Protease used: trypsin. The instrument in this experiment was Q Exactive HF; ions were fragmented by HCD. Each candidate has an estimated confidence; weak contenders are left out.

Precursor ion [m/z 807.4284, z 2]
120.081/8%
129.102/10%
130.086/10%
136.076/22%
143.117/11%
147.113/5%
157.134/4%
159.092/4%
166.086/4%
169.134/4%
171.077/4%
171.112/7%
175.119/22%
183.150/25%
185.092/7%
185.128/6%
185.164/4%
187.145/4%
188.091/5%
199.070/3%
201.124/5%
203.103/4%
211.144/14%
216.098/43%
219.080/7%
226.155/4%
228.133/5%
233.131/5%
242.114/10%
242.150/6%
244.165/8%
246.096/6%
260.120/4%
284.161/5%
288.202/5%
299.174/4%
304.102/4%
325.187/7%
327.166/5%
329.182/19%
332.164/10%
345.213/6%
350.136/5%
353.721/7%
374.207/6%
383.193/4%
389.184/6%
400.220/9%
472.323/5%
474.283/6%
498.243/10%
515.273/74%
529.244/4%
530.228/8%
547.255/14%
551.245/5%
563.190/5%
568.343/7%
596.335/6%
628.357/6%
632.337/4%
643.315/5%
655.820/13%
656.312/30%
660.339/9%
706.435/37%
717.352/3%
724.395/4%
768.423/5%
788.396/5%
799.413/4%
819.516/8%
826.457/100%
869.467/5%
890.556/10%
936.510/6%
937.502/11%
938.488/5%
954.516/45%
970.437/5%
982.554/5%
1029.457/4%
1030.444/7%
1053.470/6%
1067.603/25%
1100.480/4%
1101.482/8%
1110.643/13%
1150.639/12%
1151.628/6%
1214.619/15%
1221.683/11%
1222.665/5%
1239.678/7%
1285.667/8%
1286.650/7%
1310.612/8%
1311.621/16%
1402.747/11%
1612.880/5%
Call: TNLAM[+15.9949]IQPTIPGWR 0.99
Mods: oxidation on M5; Elemental formula: C72H116N20O20S; Monoisotopic mass: 1612.8395 Da; Precursor error: +1.7 ppm; Backbone bonds with an ion: 9 of 13; Observed mass: 1612.842 Da
Peak labels: 157.13 [int LA-CO], 159.09 [immonium W], 175.12 [y1], 183.15 [int IP-CO], 185.13 [int LA], 199.07 [b2-NH3], 211.14 [int IP], 216.10 [b2], 219.08 [int AM[+15.9949]], 228.13 [int NL], 242.15 [int IQ], 299.17 [int NLA], 327.17 [int QPT], 329.18 [b3], 332.16 [int LAM[+15.9949]], 383.19 [b4-NH3], 389.18 [int M[+15.9949]IQ], 400.22 [b4], 498.24 [y4-NH3], 515.27 [y4], 529.24 [b5-H2O], 530.23 [b5-NH3], 547.26 [b5], 628.36 [y5], 643.32 [b6-NH3], 660.34 [b6], 724.40 [b7-CH4SO], 788.40 [b7], 826.46 [y7], 936.51 [y8-H2O], 954.52 [y8], 1067.60 [y9], 1150.64 [y10-CH4SO], 1285.67 [y11]